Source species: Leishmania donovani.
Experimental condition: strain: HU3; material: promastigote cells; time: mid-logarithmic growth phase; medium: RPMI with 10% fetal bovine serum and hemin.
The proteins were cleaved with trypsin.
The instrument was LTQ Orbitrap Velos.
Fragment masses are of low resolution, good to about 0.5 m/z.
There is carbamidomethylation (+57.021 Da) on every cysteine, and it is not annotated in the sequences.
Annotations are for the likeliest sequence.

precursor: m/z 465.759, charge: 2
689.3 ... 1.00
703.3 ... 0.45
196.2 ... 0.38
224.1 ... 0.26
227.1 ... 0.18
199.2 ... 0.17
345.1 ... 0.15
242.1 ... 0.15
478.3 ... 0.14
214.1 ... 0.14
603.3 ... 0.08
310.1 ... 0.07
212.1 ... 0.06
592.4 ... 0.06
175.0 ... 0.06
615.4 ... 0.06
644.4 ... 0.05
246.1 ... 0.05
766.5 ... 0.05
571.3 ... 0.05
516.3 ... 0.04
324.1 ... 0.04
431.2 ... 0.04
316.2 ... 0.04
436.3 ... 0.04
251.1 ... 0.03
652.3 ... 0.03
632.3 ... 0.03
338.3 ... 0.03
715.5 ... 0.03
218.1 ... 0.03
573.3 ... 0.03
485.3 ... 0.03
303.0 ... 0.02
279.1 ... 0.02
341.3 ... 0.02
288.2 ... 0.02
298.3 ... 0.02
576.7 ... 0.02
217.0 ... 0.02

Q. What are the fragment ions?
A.
y2: 310.1
y4: 478.3
y5: 592.4
y6: 689.3
y6^2: 345.1
b2: 242.1
b2-H2O: 224.1
b4-NH3: 436.3
b6-H2O: 603.3
b7-H2O: 766.5
a2: 214.1

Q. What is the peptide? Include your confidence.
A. QIPNPAYK, 99%

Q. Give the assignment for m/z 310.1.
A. The peak at m/z 310.1 is the ion y2, which here means the last 2 residues (YK), charge 1+.

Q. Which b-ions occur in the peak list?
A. b2.

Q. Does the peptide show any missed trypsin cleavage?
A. There are none.

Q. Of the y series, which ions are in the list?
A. y2, y4, y5 and y6.